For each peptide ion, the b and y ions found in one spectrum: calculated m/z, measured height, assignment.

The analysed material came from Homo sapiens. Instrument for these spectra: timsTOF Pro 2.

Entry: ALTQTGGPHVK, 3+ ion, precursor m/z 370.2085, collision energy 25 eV
246.181 18 y2
269.161 33 y5 2+
297.672 25 y6 2+
348.195 28 y7 2+
383.240 19 y3
432.222 3 b9 2+
462.749 16 y9 2+
480.293 13 y4
537.314 12 y5
594.336 27 y6
695.383 100 y7
823.442 25 y8
863.437 12 b9
924.490 11 y9

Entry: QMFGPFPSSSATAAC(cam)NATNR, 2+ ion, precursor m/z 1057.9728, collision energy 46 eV
407.175 100 b3
461.247 71 y4
575.290 59 y5
708.317 23 b6
805.370 61 b7
806.357 52 y7
978.442 65 y9
979.434 25 b9
1049.479 66 y10
1238.551 58 b12
1310.575 49 y13
1407.628 50 y14

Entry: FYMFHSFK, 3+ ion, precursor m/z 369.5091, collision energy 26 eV
259.640 4 y4 2+
294.181 33 y2
311.139 66 b2
333.174 33 y5 2+
381.213 68 y3
398.694 29 y6 2+
442.180 31 b3
518.272 100 y4
665.341 77 y5
796.381 43 y6
813.339 32 b6